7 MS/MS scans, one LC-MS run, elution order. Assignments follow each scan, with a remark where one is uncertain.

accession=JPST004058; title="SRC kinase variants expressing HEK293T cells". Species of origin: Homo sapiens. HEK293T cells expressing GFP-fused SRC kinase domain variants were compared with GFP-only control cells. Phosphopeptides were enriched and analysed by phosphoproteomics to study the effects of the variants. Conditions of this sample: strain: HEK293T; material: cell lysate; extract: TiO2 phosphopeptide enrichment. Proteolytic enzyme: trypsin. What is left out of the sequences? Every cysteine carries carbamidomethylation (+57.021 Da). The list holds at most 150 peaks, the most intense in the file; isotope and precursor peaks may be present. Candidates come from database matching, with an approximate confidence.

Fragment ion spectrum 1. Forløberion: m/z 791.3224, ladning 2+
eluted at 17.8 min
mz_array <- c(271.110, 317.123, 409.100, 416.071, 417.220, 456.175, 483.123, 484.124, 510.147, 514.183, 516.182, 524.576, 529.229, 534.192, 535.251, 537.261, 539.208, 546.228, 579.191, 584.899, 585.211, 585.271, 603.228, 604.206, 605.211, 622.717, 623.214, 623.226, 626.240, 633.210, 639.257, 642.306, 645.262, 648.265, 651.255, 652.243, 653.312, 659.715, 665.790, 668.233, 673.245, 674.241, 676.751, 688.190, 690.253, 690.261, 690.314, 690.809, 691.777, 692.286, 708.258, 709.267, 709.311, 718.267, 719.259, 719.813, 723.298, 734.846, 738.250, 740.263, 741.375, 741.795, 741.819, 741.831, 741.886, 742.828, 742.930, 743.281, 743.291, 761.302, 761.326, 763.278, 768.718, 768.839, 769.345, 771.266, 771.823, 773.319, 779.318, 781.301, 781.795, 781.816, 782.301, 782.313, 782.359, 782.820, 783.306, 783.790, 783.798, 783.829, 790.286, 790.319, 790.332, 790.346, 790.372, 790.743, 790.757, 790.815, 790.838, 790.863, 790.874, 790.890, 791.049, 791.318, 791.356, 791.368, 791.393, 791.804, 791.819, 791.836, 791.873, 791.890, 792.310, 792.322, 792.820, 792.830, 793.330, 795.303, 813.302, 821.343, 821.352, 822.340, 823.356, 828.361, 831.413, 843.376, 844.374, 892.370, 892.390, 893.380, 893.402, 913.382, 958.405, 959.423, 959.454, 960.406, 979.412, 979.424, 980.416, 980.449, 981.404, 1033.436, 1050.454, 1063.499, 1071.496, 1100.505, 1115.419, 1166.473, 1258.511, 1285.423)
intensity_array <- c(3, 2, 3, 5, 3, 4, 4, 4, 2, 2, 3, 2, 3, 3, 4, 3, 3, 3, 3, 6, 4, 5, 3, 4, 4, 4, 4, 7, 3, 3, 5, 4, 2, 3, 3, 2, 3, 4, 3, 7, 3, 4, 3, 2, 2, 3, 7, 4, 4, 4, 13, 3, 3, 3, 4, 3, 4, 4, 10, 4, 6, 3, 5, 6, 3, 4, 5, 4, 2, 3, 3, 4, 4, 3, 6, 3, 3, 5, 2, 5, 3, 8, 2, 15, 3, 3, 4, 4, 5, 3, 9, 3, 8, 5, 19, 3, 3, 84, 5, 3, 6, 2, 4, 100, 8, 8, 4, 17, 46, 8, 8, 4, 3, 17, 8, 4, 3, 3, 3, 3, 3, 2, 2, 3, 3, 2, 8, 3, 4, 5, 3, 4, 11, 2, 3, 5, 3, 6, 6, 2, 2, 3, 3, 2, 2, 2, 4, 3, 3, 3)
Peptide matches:
1. EASEDASALGSSSY(+79.97)K, probability 85%
Fragment annotation:
precursor²⁺ 791.32
precursor-H2O²⁺ 782.31
y6 708.26
y12-NH3²⁺ 639.26
b8-H2O 743.28
y8 892.39
b6-H2O 585.21
b10-H2O 913.38
precursor-H2O²⁺ iso1 782.82
b8 761.30
y10 1050.45
y9 979.41
b7 690.26
y6 iso1 709.27
y7 821.34
y10-NH3 1033.44
b6 603.23
y7 iso1 822.34
y6-H2O 690.25
b5-H2O 514.18

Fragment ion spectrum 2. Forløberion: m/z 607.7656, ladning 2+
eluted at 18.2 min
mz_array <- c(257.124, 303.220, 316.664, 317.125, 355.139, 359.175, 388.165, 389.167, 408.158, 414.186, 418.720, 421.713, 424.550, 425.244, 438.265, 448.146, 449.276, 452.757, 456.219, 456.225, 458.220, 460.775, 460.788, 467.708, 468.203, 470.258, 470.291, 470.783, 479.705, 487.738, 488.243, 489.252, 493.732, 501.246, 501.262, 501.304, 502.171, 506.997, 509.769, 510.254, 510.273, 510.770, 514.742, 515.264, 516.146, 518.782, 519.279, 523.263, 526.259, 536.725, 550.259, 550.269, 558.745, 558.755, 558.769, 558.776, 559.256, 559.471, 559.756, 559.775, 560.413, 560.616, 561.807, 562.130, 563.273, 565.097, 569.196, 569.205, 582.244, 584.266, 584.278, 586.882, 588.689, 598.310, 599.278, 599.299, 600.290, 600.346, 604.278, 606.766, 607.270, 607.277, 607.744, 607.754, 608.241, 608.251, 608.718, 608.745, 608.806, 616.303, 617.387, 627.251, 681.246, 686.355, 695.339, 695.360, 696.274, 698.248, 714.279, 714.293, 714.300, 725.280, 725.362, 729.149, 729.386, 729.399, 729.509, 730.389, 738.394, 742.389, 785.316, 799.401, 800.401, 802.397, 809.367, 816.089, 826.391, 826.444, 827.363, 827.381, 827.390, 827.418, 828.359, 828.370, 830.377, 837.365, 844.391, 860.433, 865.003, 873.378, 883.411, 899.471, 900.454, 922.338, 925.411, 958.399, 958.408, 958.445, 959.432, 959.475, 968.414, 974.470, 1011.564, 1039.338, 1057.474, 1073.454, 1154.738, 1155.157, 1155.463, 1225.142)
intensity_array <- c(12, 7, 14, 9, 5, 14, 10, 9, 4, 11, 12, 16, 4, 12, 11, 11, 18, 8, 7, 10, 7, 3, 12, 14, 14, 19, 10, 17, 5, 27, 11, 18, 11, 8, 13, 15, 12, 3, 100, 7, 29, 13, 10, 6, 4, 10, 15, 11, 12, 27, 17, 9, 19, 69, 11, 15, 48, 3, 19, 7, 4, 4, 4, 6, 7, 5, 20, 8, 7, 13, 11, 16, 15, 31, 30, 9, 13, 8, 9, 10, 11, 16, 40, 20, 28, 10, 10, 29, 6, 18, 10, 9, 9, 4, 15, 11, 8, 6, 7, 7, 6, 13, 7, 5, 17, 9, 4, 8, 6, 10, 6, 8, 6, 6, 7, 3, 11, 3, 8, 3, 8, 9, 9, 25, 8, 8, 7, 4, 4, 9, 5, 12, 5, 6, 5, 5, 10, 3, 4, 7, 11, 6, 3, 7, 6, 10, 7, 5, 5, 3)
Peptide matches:
1. AANMLQQSGS(+79.97)K, probability 80%
2. AANMLQQS(+79.97)GSK, probability 20%
Localization is not certain.
Fragment annotation (top candidate):
y9²⁺ 536.73
y9-H3PO4²⁺ 487.74
y5-NH3 569.20
y6-H3PO4 616.30
y7-H3PO4 729.39
precursor-H3PO4²⁺ 558.78
b3 257.12
y10-H3PO4²⁺ 523.26
b8-H2O 826.39
y7²⁺ 414.19
y9-H3PO4²⁺ iso1 488.24
b4 388.17
y8 958.41
y7 827.36
b5 501.25
y6-H2O 696.27
y7-H3PO4 iso1 730.39
b8 844.39
y6 714.28
y9-H3PO4 974.47
y8²⁺ 479.71
b9-H2O 883.41
y8-H3PO4 860.43

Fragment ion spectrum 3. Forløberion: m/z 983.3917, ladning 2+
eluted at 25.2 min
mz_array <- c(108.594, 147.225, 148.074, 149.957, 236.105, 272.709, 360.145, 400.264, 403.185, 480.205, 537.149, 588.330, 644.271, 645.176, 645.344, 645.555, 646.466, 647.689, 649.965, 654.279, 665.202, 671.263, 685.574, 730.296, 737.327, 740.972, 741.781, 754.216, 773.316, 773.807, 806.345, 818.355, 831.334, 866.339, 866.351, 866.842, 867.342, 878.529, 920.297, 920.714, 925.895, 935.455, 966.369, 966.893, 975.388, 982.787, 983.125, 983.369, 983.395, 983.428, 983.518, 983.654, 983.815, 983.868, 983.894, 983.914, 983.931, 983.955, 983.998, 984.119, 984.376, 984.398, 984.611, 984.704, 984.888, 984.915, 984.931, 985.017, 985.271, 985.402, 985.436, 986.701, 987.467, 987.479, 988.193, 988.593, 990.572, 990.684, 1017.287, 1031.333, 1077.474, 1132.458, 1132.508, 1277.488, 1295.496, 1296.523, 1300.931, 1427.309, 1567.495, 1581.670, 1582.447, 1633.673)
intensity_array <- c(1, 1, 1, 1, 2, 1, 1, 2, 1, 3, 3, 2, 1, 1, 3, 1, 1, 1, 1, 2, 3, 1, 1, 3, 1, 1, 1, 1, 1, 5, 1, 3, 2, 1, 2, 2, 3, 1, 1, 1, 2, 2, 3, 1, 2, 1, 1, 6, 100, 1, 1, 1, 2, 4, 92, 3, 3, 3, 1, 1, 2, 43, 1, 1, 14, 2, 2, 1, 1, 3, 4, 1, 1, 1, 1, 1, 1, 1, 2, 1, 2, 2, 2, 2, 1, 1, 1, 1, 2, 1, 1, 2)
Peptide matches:
1. AYADSYYY(+79.97)EDGGMKPR, probability 90%
Fragment annotation:
y6 645.34
y5 588.33
y3 400.26
y9 1132.46
y10-H2O 1277.49
y10 1295.50
b6 671.26
y12²⁺ 773.32
y14²⁺ 866.34

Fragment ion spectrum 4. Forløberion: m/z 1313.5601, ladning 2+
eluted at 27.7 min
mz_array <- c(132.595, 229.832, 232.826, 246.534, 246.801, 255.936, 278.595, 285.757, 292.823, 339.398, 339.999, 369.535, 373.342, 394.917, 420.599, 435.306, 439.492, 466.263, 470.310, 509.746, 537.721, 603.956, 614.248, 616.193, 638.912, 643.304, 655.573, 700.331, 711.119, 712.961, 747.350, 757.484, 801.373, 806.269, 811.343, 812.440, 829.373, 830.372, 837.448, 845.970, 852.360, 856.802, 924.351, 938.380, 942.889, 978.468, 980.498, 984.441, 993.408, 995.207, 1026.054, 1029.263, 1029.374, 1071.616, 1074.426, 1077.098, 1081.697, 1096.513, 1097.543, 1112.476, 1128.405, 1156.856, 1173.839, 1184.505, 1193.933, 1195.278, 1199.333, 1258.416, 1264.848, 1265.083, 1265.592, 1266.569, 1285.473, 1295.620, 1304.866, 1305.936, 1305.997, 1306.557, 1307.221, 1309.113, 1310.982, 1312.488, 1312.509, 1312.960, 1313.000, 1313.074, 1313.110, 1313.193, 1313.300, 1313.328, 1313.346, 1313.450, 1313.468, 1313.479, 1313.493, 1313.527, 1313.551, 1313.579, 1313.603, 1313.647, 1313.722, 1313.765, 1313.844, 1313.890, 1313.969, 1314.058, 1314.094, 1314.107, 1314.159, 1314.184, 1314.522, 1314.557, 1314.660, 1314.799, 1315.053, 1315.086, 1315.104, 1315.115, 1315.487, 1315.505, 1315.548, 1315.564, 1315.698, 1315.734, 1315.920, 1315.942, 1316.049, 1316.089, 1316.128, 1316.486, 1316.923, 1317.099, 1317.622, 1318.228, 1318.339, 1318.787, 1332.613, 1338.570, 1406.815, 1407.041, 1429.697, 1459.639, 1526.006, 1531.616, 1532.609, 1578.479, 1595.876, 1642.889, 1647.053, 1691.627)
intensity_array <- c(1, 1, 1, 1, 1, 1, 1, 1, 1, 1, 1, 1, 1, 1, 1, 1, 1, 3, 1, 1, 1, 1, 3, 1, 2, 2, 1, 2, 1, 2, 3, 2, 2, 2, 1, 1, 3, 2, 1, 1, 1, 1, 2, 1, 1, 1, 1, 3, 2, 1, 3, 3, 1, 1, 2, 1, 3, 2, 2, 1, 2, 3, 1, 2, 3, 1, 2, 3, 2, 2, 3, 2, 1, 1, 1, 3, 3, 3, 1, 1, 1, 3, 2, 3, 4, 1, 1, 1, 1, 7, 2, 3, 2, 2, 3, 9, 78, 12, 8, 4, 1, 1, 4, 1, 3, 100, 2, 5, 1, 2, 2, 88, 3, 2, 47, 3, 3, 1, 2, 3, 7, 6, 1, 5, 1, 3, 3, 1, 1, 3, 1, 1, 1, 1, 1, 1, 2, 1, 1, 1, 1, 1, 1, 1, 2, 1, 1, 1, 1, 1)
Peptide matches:
1. GTEAGQVGEPGIPTGEAGPSCSSAS(+79.97)DK, probability 25%
2. GTEAGQVGEPGIPTGEAGPSCSS(+79.97)ASDK, probability 15%
3. GTEAGQVGEPGIPTGEAGPSCS(+79.97)SASDK, probability 10%
Localization is not certain.
Fragment annotation (top candidate):
precursor²⁺ 1313.55
y12-NH3 1258.42
b9 829.37
a9 801.37
b9 iso1 830.37
b7 643.30
b8 700.33
y11-H2O 1128.41
b12 1096.51
b9-H2O 811.34

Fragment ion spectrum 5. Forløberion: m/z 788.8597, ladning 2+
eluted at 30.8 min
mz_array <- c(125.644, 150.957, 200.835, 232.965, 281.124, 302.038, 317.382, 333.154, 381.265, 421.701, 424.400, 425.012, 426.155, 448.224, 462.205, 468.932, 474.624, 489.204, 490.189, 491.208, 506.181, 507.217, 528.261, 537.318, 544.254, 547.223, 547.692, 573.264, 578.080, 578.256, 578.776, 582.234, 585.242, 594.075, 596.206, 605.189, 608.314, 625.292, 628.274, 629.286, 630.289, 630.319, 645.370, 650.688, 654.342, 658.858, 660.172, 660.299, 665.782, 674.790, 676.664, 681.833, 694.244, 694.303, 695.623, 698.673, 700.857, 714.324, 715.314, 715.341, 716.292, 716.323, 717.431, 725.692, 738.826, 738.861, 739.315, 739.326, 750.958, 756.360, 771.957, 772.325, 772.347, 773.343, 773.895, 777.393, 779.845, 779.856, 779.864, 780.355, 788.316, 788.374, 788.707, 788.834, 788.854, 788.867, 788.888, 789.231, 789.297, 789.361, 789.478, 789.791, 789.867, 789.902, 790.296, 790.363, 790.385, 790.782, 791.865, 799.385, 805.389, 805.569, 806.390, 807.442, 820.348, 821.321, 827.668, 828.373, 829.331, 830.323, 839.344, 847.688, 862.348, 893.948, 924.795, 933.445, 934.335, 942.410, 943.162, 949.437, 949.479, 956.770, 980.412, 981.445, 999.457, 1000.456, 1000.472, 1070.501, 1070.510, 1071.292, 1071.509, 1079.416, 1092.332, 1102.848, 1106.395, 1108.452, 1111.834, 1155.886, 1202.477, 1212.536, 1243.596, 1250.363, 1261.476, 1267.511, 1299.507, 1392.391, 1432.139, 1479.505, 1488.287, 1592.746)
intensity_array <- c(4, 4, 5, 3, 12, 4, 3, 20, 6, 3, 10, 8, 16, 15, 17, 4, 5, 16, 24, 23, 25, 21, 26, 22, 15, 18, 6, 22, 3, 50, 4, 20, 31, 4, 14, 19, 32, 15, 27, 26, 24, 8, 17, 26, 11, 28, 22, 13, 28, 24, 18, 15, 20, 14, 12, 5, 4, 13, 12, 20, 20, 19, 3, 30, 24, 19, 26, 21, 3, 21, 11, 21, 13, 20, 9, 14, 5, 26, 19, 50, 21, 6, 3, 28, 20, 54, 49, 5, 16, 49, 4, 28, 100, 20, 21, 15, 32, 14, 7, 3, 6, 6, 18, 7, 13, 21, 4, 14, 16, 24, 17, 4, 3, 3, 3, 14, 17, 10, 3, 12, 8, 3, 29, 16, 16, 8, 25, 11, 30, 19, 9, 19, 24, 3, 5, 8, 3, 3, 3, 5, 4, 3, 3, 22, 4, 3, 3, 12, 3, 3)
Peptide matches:
1. GTGYQAGGLGSPY(+79.97)LR, probability 90%
Fragment annotation:
precursor-NH3²⁺ 780.36
b6 578.26
y4 628.27
precursor-H2O²⁺ 779.86
b5-NH3 490.19
b5 507.22
y9 999.46
y9-H2O 981.45
b5-H2O 489.20
y6 772.35
b11 949.44
y5 715.31
y10 1070.50
y10 iso1 1071.51
y9 iso1 1000.46
b9 805.39

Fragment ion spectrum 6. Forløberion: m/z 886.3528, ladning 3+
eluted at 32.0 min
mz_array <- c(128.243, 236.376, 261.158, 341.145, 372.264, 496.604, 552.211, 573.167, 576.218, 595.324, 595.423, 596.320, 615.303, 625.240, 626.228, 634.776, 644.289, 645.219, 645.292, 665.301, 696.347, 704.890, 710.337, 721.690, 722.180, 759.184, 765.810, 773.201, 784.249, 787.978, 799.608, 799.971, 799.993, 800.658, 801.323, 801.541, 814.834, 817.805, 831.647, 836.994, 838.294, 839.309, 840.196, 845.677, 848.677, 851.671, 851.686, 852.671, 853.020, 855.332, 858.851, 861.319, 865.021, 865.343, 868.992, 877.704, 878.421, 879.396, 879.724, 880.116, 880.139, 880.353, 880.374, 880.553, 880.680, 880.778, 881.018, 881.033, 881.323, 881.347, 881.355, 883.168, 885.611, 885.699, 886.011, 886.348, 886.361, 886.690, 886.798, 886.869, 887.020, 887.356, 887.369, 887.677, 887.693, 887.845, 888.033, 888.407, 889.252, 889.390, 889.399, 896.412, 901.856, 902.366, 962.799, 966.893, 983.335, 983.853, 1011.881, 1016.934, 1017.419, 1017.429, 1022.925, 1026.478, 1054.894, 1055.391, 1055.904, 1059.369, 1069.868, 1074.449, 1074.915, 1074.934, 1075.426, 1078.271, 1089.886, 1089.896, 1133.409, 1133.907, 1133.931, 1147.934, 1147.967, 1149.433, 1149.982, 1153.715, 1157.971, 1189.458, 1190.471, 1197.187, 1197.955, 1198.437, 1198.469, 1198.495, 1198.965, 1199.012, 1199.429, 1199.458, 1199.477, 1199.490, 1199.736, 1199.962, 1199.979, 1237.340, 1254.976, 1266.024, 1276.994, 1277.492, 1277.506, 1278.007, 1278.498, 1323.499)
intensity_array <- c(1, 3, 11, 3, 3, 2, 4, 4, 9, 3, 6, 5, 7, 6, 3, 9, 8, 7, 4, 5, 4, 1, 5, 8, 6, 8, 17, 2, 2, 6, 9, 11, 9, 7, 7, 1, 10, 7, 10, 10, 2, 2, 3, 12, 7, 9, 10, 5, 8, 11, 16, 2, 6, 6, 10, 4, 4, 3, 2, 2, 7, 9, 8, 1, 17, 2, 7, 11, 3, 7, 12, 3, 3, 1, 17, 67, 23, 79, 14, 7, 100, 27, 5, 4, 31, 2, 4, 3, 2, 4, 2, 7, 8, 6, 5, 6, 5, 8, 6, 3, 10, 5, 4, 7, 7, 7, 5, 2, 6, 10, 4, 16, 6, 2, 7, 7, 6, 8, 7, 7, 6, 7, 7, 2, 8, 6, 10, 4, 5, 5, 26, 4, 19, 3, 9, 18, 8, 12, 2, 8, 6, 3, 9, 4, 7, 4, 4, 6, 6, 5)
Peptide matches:
1. NFTM(+15.99)DTESSVY(+79.97)NFEGEDYREK, probability 90%
Fragment annotation:
precursor³⁺ iso2 887.02
precursor³⁺ iso1 886.69
precursor³⁺ 886.35
precursor³⁺ iso3 887.36
y19²⁺ 1198.47
y19²⁺ iso1 1198.97
y19²⁺ iso2 1199.46
precursor-NH3³⁺ 880.68
b7 855.33
y12²⁺ 814.83
y10-H2O²⁺ 634.78
precursor-H2O³⁺ 880.35
y14²⁺ 901.86
y7 896.41
y18²⁺ 1147.93
precursor-NH3³⁺ iso1 881.02
precursor-NH3³⁺ iso2 881.35
precursor-CH4SO³⁺ 865.02
b5 625.24
y19-H2O²⁺ 1189.46
y5 710.34
y4 595.32
y7-NH3 879.40
b7-NH3 838.29

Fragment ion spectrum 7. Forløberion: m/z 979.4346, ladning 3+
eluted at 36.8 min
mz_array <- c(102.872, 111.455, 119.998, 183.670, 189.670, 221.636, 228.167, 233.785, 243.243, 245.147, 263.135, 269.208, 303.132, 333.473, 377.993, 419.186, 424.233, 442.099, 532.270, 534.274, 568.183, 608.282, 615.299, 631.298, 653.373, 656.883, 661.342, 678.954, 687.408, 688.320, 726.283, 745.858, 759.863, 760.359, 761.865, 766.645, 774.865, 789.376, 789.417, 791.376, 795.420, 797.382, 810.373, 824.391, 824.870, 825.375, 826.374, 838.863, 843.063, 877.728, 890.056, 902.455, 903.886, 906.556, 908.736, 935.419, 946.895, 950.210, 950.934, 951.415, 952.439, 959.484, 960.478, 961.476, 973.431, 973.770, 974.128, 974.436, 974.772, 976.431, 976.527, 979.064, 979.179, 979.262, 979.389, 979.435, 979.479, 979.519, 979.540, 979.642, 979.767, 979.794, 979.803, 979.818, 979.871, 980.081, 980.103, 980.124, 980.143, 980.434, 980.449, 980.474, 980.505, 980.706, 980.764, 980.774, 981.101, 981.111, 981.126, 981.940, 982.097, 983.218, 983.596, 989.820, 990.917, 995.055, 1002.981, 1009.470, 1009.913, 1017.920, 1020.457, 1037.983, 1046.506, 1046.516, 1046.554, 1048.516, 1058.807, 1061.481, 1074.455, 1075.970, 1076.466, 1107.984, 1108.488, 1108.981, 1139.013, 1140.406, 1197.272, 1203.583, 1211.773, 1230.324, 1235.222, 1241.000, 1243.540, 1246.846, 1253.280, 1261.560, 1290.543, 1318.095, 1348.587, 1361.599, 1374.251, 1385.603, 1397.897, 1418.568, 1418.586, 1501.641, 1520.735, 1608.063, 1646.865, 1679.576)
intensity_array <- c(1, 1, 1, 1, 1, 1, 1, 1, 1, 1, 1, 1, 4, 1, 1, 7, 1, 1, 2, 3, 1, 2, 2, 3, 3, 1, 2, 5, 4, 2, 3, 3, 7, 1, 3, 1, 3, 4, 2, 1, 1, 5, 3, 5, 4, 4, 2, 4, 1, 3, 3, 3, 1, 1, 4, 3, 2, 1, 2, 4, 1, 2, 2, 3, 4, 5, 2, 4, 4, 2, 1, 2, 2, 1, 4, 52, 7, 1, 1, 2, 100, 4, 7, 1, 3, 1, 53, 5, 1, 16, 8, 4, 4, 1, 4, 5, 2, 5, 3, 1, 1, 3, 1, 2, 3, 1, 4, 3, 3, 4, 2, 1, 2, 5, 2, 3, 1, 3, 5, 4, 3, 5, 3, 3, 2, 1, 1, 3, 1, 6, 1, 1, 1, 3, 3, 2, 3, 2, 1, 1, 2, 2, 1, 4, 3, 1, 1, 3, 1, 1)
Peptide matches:
1. SQSEYKPDTPQSGLEY(+79.97)SGIQELEDR, probability 99%
Fragment annotation:
precursor³⁺ 979.44
b14²⁺ 759.86
y3 419.19
precursor-H2O³⁺ iso1 973.77
y9 1046.52
b15²⁺ 824.39
b19²⁺ 1074.46
b3 303.13
y6 789.38
b18²⁺ 1017.92
precursor-H2O³⁺ 973.43
b11²⁺ 631.30
y7 902.46
y11 1418.59
b8 935.42
y16²⁺ 950.93
y4 532.27
b11 1261.56
y8 959.48
b14²⁺ iso1 760.36
b11-H2O 1243.54
b12 1348.59